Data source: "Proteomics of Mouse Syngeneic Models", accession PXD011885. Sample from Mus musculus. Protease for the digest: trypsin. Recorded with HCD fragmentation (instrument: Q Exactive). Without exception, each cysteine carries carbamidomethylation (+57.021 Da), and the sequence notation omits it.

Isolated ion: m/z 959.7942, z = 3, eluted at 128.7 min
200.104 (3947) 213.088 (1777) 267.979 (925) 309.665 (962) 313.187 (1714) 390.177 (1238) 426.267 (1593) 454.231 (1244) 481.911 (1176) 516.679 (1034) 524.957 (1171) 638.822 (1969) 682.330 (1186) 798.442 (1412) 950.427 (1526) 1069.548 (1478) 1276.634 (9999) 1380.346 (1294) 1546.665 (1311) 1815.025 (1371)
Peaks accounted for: 1276.634 is y11, 638.822 is y11++, 200.104 is b2, 313.187 is b3, 426.267 is b4, 213.088 is int(PD), 454.231 is int(PDLQ)
Likeliest peptide: AQILLDCGEDNICVPDLQLDVYGEK
Confidence in the match: 60%
Other candidates: another sequence or form (confidence 40%)
Neutral mass: 2876.361 Da